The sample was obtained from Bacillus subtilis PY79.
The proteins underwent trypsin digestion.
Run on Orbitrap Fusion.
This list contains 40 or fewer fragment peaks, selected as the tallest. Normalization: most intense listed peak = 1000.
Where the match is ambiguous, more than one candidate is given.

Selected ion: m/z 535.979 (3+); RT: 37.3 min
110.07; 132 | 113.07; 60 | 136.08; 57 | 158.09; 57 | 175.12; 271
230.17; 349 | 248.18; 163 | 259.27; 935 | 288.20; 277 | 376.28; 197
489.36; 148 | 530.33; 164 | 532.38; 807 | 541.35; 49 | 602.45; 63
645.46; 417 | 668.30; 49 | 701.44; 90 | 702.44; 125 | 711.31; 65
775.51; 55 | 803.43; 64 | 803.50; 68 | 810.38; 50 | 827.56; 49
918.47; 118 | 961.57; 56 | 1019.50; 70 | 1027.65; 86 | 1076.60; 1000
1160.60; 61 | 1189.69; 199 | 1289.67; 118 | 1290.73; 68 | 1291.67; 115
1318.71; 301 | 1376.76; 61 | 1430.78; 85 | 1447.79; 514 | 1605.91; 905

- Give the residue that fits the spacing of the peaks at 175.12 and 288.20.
  A residue mass of 113.08, that of leucine or isoleucine (L/I), matches the observed gap of 113.08.

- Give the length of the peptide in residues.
  10 residues.

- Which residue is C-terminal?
  R (arginine).

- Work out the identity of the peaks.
  175.12 is y1; 288.20 is y2; 530.33 is y4; 803.43 is y7; 1019.50 is y9; 803.50 is b3; 961.57 is b5; 1076.60 is b6; 1189.69 is b7; 158.09 is y1-NH3; 775.51 is a3; 230.17 is whole tag

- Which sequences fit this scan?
  (tmt)-K(tmt)SESADLELR - 0.99

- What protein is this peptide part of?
  Uncharacterized isomerase YfhB (yfhB, O31570), residues 53 to 62.